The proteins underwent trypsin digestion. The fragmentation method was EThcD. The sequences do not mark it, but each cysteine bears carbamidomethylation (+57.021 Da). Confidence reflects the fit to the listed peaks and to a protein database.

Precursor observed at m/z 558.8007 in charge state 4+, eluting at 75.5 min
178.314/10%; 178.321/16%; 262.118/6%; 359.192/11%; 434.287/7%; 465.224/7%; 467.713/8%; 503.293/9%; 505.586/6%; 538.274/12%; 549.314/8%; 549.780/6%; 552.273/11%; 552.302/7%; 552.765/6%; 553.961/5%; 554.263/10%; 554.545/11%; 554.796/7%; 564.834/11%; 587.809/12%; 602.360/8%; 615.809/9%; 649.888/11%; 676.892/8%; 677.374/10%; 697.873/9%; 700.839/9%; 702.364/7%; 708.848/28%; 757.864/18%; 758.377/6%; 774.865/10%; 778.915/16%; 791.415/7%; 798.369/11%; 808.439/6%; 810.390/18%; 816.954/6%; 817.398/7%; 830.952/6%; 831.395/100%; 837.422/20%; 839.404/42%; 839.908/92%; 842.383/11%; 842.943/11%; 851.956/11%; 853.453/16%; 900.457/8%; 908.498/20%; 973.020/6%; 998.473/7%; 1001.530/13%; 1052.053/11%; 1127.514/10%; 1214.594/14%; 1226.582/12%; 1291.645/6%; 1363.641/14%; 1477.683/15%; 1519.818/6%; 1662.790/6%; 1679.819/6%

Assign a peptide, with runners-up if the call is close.
IRFDQNCGIGIKPVSLEGTK
Est. probability: 99%

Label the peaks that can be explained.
{"434.287": "c3", "467.713": "b7++", "549.314": "c4", "552.765": "b9++", "554.545": "precursor-NH3++++", "554.796": "precursor-NH3++++ iso1", "564.834": "y11++", "649.888": "y13++", "677.374": "c5", "778.915": "z15++", "791.415": "c6", "808.439": "c14++", "842.943": "z16++", "851.956": "c15++", "900.457": "z17++", "908.498": "c16++", "973.020": "c17++", "1001.530": "c18++", "1052.053": "c19++", "1291.645": "c11"}

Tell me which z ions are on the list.
z15, z16 and z17.

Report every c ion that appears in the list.
c3, c4, c5, c6, c11, c14, c15, c16, c17, c18 and c19.

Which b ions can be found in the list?
b7 and b9.